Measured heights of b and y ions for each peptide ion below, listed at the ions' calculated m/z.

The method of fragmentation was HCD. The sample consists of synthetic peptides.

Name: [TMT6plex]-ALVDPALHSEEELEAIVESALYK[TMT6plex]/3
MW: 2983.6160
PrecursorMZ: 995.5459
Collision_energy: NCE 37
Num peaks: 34
301.207 9 b1
376.276 29 y1
414.291 10 b2
513.360 11 b3
523.813 20 b8²⁺
539.339 37 y2
567.329 18 b9²⁺
628.387 100 b4
631.851 19 b10²⁺
652.423 22 y3
696.372 40 b11²⁺
723.460 16 y4
725.440 3 b5
760.893 83 b12²⁺
796.477 27 b6
810.492 31 y5
817.435 35 b13²⁺
881.957 58 b14²⁺
909.561 44 b7
917.475 53 b15²⁺
939.535 34 y6
974.017 6 b16²⁺
1023.551 2 b17²⁺
1038.603 40 y7
1046.620 8 b8
1133.652 2 b9
1151.687 16 y8
1179.125 1 y19²⁺
1222.724 16 y9
1351.767 11 y10
1464.851 5 y11
1520.779 1 b12
1593.894 2 y12
1722.936 1 y13

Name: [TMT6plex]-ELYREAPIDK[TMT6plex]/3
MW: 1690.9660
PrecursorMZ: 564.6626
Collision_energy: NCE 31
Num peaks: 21
351.223 70 y4²⁺
359.213 14 b1
376.276 100 y1
386.742 6 y5²⁺
396.234 37 b4²⁺
460.756 37 b5²⁺
472.297 15 b2
491.303 42 y2
496.274 37 b6²⁺
529.314 6 y7²⁺
544.801 8 b7²⁺
601.343 7 b8²⁺
604.387 14 y3
610.845 8 y8²⁺
635.360 9 b3
658.856 82 b9²⁺
667.388 16 y9²⁺
701.440 42 y4
772.477 10 y5
901.519 7 y6
991.541 1 b6

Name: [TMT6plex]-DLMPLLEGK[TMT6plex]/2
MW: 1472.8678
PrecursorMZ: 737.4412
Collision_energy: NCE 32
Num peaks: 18
345.197 33 b1
376.276 7 y1
433.297 36 y2
443.284 4 y6²⁺
458.281 48 b2
508.804 1 y7²⁺
562.340 22 y3
589.322 96 b3
675.424 16 y4
686.374 5 b4
788.508 6 y5
799.459 13 b5
885.561 100 y6
912.543 11 b6
1016.601 16 y7
1041.585 13 b7
1098.607 2 b8
1129.685 11 y8

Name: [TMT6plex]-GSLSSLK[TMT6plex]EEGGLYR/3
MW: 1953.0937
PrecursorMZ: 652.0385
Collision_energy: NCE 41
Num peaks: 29
175.119 100 y1
287.192 18 b1
338.182 10 y2
374.224 36 b2
451.266 4 y3
487.308 28 b3
508.288 7 y4
565.309 64 y5
566.361 19 b7²⁺
574.340 26 b4
590.830 6 y8²⁺
630.882 23 b8²⁺
647.372 5 y9²⁺
661.372 33 b5
690.888 8 y10²⁺
694.352 34 y6
695.403 20 b9²⁺
723.914 24 b10²⁺
734.404 12 y11²⁺
752.425 70 b11²⁺
774.456 20 b6
790.946 5 y12²⁺
808.967 11 b12²⁺
823.394 19 y7
834.462 6 y13²⁺
890.498 19 b13²⁺
1180.652 5 y8
1380.768 3 y10
1467.800 4 y11

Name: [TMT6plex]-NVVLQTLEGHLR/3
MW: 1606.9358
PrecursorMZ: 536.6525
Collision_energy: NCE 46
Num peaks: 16
175.119 24 y1
213.135 2 y3²⁺
288.203 8 y2
344.213 54 b1
425.262 4 y3
443.282 100 b2
482.283 25 y4
542.350 73 b3
611.326 19 y5
655.434 19 b4
724.410 10 y6
783.493 6 b5
825.458 11 y7
884.540 1 b6
953.516 3 y8
1066.600 1 y9

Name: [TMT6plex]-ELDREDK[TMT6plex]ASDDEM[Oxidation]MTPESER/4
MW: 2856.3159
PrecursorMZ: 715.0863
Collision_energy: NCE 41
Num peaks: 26
175.119 49 y1
304.162 3 y2
309.148 15 y5²⁺
359.213 13 b1
359.672 1 y6²⁺
372.216 5 b4²⁺
391.194 33 y3
436.737 3 b5²⁺
448.922 4 b7³⁺
472.297 7 b2
472.601 2 b8³⁺
494.251 32 b6²⁺
501.612 4 b9³⁺
520.236 14 y4
539.954 45 b10³⁺
578.297 87 b11³⁺
587.324 26 b3
617.289 100 y5
621.311 35 b12³⁺
670.323 7 b13³⁺
718.337 21 y6
809.428 11 b10²⁺
849.377 18 y7
866.941 28 b11²⁺
931.463 15 b12²⁺
987.494 11 b6

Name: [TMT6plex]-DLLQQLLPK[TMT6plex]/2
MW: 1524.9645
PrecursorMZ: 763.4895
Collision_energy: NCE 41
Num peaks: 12
345.197 51 b1
376.276 18 y1
458.281 38 b2
473.328 100 y2
571.365 33 b3
586.413 14 y3
699.424 28 b4
827.482 42 b5
940.567 23 b6
955.614 2 y6
1053.651 8 b7
1068.698 1 y7

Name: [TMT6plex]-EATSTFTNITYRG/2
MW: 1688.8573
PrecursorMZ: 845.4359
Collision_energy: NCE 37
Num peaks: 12
359.213 100 b1
395.204 5 y3
430.250 45 b2
496.251 15 y4
580.291 9 y10²⁺
618.330 47 b4
824.426 15 y7
866.446 30 b6
1072.542 17 y9
1194.620 10 b9
1260.622 22 y11
1331.659 31 y12

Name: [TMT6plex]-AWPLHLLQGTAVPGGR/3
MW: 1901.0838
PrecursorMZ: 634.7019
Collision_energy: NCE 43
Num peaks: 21
175.119 8 y1
232.140 1 y2
289.162 1 y3
301.207 23 b1
329.188 2 y7²⁺
386.215 33 y4
417.745 43 b5²⁺
474.287 8 b6²⁺
485.283 6 y5
487.287 59 b2
530.829 2 b7²⁺
556.320 8 y6
584.339 18 b3
594.858 1 b8²⁺
657.368 5 y7
697.423 100 b4
714.389 23 y8
834.482 5 b5
842.448 17 y9
955.532 16 y10
1068.616 6 y11

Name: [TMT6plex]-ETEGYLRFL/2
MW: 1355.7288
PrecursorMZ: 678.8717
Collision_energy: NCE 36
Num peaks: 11
359.213 22 b1
435.271 7 y3
460.260 6 b2
548.355 4 y4
589.303 15 b3
646.325 42 b4
768.440 40 y6
809.388 100 b5
897.483 15 y7
922.472 97 b6
998.531 51 y8

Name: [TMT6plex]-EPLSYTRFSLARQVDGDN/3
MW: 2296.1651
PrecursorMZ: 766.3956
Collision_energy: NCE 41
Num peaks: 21
133.061 20 y1
248.088 6 y2
305.109 1 y3
359.213 100 b1
420.136 2 y4
456.266 18 b2
538.801 9 b7²⁺
569.350 23 b3
612.335 2 b8²⁺
655.851 10 b9²⁺
656.382 32 b4
712.393 10 b10²⁺
747.911 12 b11²⁺
819.445 9 b5
825.962 5 b12²⁺
874.401 2 y8
920.493 6 b6
969.987 4 y17²⁺
987.485 1 y9
1074.517 3 y10
1221.586 2 y11